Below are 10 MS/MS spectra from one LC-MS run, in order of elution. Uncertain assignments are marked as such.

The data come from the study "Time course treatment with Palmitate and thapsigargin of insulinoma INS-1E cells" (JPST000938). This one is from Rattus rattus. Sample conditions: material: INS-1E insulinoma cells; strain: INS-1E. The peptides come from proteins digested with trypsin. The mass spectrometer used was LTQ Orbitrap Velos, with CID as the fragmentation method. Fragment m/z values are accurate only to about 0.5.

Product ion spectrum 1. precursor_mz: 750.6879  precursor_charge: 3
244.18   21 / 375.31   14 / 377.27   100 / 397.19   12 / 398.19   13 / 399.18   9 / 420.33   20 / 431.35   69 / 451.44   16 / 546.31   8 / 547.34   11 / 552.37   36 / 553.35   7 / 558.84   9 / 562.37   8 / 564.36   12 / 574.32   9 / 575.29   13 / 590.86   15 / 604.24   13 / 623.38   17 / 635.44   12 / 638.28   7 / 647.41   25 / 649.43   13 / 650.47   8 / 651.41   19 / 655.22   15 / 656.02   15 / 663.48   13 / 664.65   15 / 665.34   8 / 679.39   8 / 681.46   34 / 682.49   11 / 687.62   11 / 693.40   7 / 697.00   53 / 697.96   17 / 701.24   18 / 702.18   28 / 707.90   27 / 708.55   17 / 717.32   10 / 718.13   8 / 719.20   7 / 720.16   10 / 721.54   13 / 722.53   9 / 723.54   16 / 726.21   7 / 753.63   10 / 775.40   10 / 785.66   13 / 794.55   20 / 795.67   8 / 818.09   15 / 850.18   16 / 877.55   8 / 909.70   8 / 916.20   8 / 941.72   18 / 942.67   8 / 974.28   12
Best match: [iTRAQ8plex]-DAMHEM[Dioxidation]EEM[Oxidation]IETK[iTRAQ8plex]
Confidence: 40%
Runners-up: [iTRAQ8plex]-DAM[Dioxidation]HEMEEM[Oxidation]IETK[iTRAQ8plex] - 35%; [iTRAQ8plex]-DAM[Oxidation]HEM[Dioxidation]EEMIETK[iTRAQ8plex] - 15%
Observed mass: 2249.042 Da
Ions assigned (best match): 420.33 b(1); 451.44 y(1); 552.37 y(2); 553.35 y(2) iso1; 590.86 b(7)++; 663.48 y(3)-H2O; 681.46 y(3); 682.49 y(3) iso1; 785.66 b(10)++; 794.55 y(4); 795.67 y(4) iso1; 850.18 b(11)++; 916.20 y(12)++; 941.72 y(5); 942.67 y(5) iso1

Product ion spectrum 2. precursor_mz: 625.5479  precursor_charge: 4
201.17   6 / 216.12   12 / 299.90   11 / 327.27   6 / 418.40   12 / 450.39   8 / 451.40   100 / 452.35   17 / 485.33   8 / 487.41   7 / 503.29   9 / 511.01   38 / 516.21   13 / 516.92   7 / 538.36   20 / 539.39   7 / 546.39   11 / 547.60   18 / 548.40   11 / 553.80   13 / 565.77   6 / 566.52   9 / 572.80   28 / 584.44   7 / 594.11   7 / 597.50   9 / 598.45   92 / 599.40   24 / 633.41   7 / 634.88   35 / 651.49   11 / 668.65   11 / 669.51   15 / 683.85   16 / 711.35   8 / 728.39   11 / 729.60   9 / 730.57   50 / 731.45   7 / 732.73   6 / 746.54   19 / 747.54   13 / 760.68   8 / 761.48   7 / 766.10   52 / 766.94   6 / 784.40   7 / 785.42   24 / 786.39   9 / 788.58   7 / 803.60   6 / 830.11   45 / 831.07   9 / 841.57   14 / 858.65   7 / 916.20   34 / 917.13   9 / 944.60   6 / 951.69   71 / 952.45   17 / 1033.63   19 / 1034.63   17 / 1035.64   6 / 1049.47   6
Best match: [iTRAQ8plex]-M[Oxidation]W[Dioxidation]DPHNDPNAQGDAFK[iTRAQ8plex]
Confidence: 85%
PTMs: an iTRAQ 8-plex tag on the N-terminus, oxidation on M1, dioxidation on W2 and an iTRAQ 8-plex tag on K16
Formula: C94[13C]14H159N29[15N]2O35S
Observed mass: 2498.162 Da
Ions assigned: 299.90 y(2)++; 451.40 y(1); 485.33 y(6)++; 598.45 y(2); 599.40 y(2) iso1; 651.49 y(3)-H2O; 669.51 y(3); 683.85 y(10)++; 730.57 b(9)++; 766.10 b(10)++; 784.40 y(4); 785.42 b(3); 786.39 b(3) iso1; 830.11 b(11)++; 841.57 y(5); 916.20 b(13)++; 951.69 b(14)++

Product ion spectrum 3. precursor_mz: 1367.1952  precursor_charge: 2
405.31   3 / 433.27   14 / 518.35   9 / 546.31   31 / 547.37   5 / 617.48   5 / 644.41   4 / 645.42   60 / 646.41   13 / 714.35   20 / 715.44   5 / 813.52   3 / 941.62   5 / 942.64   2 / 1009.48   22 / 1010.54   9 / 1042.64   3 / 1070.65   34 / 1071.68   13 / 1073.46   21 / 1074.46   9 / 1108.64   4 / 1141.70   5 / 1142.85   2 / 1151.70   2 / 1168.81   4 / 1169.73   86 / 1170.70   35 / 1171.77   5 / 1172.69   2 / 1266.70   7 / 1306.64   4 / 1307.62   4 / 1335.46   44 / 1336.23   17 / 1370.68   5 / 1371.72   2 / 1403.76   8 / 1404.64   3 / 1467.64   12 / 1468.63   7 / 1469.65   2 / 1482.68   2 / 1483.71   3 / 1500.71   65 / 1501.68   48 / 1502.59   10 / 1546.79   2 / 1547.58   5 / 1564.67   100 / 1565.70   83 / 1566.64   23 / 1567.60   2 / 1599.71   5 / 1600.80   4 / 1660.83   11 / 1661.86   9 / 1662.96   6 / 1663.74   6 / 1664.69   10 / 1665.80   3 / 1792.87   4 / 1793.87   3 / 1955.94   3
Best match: [iTRAQ8plex]-GAIVPAQEVPPPTVPM[Oxidation]DYSW[Dioxidation]AR
Confidence: 75%
Runners-up: [iTRAQ8plex]-GAIVPAQEVPPPTVP[Oxidation]MDYSW[Dioxidation]AR - 10%
From protein: ATP-citrate synthase (Acly, P16638)
Location: 807-828
Observed mass: 2732.376 Da
Ions assigned (best match): 405.31 a(2); 433.27 b(2); 518.35 a(3); 546.31 b(3); 547.37 b(3) iso1; 617.48 a(4); 645.42 b(4); 646.41 b(4) iso1; 714.35 y(5); 715.44 y(5) iso1; 813.52 b(6); 941.62 b(7); 942.64 b(7) iso1; 1042.64 a(8); 1070.65 b(8); 1071.68 b(8) iso1; 1073.46 y(8); 1074.46 y(8) iso1; 1141.70 a(9); 1151.70 b(9)-H2O; 1169.73 b(9); 1170.70 b(9) iso1; 1266.70 b(10); 1370.68 y(11); 1371.72 y(11) iso1; 1467.64 y(12); 1468.63 y(12) iso1; 1546.79 y(13)-H2O; 1547.58 y(13)-NH3; 1564.67 y(13); 1565.70 y(13) iso1; 1660.83 b(14); 1661.86 b(14) iso1; 1792.87 y(15); 1793.87 y(15) iso1

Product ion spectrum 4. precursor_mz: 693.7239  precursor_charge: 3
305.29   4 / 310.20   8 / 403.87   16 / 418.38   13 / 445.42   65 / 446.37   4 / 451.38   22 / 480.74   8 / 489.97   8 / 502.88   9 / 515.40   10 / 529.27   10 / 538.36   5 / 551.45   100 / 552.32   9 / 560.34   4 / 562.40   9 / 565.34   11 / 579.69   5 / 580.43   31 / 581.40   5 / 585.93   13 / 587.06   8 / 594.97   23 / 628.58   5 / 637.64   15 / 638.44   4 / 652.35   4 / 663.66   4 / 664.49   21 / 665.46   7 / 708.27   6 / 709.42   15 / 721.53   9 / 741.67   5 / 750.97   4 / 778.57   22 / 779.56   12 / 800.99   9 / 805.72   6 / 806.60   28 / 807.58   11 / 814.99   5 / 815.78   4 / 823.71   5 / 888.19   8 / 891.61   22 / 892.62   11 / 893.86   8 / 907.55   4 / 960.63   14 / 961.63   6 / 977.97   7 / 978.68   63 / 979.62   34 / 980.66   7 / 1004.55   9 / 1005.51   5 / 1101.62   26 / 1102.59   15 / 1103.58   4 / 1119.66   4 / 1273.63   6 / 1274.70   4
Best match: none found
Observed mass: 2078.150 Da

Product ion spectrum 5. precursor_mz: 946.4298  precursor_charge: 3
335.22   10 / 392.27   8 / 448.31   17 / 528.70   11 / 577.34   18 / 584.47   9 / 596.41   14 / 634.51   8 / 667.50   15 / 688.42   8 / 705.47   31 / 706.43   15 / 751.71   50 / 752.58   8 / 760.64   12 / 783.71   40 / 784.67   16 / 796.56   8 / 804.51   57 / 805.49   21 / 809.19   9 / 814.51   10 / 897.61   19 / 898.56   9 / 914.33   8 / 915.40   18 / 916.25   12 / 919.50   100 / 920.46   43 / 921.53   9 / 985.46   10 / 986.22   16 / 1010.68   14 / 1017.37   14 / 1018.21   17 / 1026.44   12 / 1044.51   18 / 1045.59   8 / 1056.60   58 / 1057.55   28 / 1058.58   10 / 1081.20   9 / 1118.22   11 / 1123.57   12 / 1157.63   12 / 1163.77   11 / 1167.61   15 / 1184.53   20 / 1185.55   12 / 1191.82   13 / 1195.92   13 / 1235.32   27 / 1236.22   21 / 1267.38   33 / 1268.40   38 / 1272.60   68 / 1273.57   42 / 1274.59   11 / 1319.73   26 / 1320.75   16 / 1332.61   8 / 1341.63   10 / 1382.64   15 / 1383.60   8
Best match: [iTRAQ8plex]-SFGW[Dioxidation]ETLDSFM[Oxidation]QHDVQELC[Carbamidomethyl]R
Confidence: 90%
PTMs: an iTRAQ 8-plex tag on the N-terminus, dioxidation on W4, oxidation on M11 and carbamidomethylation on C19
Formula: C115[13C]7H181N32[15N]O41S2
From protein: Ubiquitin carboxyl-terminal hydrolase 7 (Usp7, Q4VSI4)
Location: 283-302
Observed mass: 2836.268 Da
Ions assigned: 335.22 y(2); 392.27 b(1); 448.31 y(3); 577.34 y(4); 596.41 b(3); 705.47 y(5); 706.43 y(5) iso1; 783.71 y(12)++; 804.51 y(6); 805.49 y(6) iso1; 814.51 b(4); 897.61 y(14)++; 919.50 y(7); 920.46 y(7) iso1; 1017.37 b(14)++; 1044.51 b(6); 1045.59 b(6) iso1; 1056.60 y(8); 1057.55 y(8) iso1; 1157.63 b(7); 1167.61 y(9)-NH3; 1184.53 y(9); 1185.55 y(9) iso1; 1195.92 b(17)++; 1272.60 b(8); 1273.57 b(8) iso1; 1341.63 b(9)-H2O

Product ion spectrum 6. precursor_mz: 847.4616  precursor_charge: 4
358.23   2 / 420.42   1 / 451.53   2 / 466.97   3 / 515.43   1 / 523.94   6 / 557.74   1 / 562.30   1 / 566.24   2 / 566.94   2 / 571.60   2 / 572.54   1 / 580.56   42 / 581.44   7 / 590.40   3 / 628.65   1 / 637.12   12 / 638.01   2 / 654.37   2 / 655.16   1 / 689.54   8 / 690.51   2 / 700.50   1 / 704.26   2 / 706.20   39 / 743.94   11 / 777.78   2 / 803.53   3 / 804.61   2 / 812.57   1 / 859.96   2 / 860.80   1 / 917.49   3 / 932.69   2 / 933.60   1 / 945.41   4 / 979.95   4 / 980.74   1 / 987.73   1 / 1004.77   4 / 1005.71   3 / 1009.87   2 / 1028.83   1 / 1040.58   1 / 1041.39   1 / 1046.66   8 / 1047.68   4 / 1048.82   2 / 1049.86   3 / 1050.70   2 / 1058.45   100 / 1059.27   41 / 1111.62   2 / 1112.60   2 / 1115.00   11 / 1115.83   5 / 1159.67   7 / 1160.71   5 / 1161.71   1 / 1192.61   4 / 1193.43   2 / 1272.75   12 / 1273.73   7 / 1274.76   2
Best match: [iTRAQ8plex]-N[Deamidated]GIVNENIIPEGYDFVFRPISANAK[iTRAQ8plex]
Confidence: 95%
PTMs: an iTRAQ 8-plex tag on the N-terminus, deamidation on N1 and an iTRAQ 8-plex tag on K25
Formula: C140[13C]14H240N38[15N]2O45
Observed mass: 3385.817 Da
Ions assigned: 580.56 b(8)++; 590.40 b(3); 637.12 b(9)++; 654.37 y(9)++; 706.20 y(16)+++; 803.53 b(5); 804.61 b(5) iso1; 917.49 b(14)++; 932.69 b(6); 933.60 b(6) iso1; 1004.77 y(7); 1005.71 y(7) iso1; 1046.66 b(7); 1047.68 b(7) iso1; 1058.45 y(16)++; 1115.00 y(17)++; 1159.67 b(8); 1272.75 b(9); 1273.73 b(9) iso1

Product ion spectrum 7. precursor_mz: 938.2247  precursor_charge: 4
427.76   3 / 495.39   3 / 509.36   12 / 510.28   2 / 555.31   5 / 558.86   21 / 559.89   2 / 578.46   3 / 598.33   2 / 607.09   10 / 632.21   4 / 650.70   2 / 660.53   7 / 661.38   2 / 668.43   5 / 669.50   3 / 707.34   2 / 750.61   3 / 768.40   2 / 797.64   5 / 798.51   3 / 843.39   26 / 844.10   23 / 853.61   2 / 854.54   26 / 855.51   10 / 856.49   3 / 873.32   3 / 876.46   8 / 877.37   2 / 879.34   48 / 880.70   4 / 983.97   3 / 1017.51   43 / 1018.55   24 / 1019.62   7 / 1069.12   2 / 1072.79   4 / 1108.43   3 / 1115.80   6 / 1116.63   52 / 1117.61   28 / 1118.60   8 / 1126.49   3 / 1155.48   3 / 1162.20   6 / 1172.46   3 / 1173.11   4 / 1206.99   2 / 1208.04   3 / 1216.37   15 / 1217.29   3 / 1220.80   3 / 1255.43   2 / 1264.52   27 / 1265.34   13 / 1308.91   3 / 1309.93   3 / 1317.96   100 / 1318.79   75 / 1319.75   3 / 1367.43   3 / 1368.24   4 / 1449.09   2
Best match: [iTRAQ8plex]-SYIEGYVPSQADVAVFEAISGPPPADLC[Carbamidomethyl]H[Oxidation]ALR
Confidence: 20%
Runners-up: [iTRAQ8plex]-SYIEGYVPSQADVAVFEAISGP[Oxidation]PPADLC[Carbamidomethyl]HALR - 5%; [iTRAQ8plex]-SYIEGYVPSQADVAVFEAISGPP[Oxidation]PADLC[Carbamidomethyl]HALR - 5%; [iTRAQ8plex]-SYIEGYVPSQADVAVFEAISGPPP[Oxidation]ADLC[Carbamidomethyl]HALR - 5%
Observed mass: 3748.870 Da
Ions assigned (best match): 495.39 y(4)-NH3; 509.36 b(6)++; 555.31 b(2); 558.86 b(7)++; 660.53 y(12)++; 668.43 b(3); 854.54 b(5); 855.51 b(5) iso1; 1017.51 b(6); 1018.55 b(6) iso1; 1116.63 b(7); 1117.61 b(7) iso1; 1216.37 b(20)++; 1317.96 y(25)++; 1367.43 y(26)++

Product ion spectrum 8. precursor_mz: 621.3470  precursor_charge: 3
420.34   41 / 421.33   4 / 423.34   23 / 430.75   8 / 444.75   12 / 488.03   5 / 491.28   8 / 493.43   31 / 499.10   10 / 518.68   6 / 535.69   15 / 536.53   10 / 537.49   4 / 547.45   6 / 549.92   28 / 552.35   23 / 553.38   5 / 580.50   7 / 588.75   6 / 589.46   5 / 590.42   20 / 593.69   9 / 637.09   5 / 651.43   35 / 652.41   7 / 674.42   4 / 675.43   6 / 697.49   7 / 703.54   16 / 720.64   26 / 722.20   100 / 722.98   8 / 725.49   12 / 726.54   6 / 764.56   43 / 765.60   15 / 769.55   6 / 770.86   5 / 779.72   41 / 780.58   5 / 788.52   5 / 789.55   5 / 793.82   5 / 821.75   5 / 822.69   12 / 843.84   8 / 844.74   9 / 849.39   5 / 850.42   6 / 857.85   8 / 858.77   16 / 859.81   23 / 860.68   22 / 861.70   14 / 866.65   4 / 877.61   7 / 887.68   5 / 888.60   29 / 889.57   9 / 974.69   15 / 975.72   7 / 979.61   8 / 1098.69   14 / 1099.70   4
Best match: none found
Observed mass: 1861.019 Da

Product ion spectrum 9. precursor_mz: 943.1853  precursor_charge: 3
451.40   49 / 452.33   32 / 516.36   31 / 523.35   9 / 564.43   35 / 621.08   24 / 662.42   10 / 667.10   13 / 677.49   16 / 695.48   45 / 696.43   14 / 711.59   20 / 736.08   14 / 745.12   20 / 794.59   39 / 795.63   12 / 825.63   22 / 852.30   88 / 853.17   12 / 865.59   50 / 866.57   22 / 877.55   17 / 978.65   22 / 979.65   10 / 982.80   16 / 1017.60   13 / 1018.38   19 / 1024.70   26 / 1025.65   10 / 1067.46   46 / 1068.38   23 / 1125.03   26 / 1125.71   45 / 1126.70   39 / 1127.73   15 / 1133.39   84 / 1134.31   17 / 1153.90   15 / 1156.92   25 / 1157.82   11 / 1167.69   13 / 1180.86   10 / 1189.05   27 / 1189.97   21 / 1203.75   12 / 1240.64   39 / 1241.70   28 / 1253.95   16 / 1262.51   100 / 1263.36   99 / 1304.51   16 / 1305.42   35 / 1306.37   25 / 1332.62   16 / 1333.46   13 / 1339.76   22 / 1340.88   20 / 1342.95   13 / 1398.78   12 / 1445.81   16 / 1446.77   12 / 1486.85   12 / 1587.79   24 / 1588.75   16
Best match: [iTRAQ8plex]-FAGDK[iTRAQ8plex]ITFVDFIAYDVLER
Confidence: 99%
PTMs: an iTRAQ 8-plex tag on the N-terminus and an iTRAQ 8-plex tag on K5
Formula: C119[13C]14H203N29[15N]2O36
Observed mass: 2826.534 Da
Ions assigned: 516.36 y(4); 523.35 b(2); 564.43 b(5)++; 621.08 y(10)++ or b(6)++; 677.49 b(4)-H2O; 695.48 b(4); 696.43 b(4) iso1; 745.12 b(8)++; 852.30 b(10)++; 865.59 y(7); 866.57 y(7) iso1; 978.65 y(8); 979.65 y(8) iso1; 1017.60 b(13)++; 1067.46 y(15)++; 1125.03 y(16)++; 1125.71 y(9); 1126.70 y(9) iso1; 1156.92 b(15)++; 1189.05 y(18)++; 1240.64 y(10); 1241.70 y(10) iso1; 1253.95 b(17)-H2O++; 1262.51 b(17)++; 1339.76 y(11); 1340.88 y(11) iso1; 1486.85 y(12); 1587.79 y(13); 1588.75 y(13) iso1

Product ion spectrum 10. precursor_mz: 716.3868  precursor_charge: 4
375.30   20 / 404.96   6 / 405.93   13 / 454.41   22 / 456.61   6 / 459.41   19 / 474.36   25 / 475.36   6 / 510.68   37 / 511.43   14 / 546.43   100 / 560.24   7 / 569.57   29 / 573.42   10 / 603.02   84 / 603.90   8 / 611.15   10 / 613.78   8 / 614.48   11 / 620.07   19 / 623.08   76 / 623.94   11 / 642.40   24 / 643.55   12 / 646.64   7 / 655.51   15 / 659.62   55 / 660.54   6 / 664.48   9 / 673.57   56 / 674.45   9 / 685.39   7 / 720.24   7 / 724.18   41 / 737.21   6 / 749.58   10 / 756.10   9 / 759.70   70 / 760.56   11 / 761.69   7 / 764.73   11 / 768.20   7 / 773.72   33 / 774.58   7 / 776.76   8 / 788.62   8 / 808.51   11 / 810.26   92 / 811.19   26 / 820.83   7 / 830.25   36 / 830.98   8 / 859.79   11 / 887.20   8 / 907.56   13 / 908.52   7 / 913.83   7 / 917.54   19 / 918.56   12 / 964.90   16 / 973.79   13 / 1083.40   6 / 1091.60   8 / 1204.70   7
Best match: [iTRAQ8plex]-M[Oxidation]GVEAVLALLEATPETP[Oxidation]AC[Carbamidomethyl]VVSLR
Confidence: 70%
Observed mass: 2861.518 Da
Ions assigned: 375.30 y(3); 459.41 y(8)++; 474.36 y(4); 475.36 y(4) iso1; 546.43 b(8)++; 573.42 y(5); 603.02 b(9)++; 623.08 y(11)++; 659.62 b(10)++; 664.48 y(12)-H2O++; 673.57 y(12)++; 724.18 b(11)++; 759.70 b(12)++; 773.72 y(14)++; 808.51 b(5); 810.26 b(13)++; 830.25 y(15)++; 907.56 b(6); 908.52 b(6) iso1; 917.54 y(8); 918.56 y(8) iso1; 973.79 b(16)++; 1091.60 b(8); 1204.70 b(9)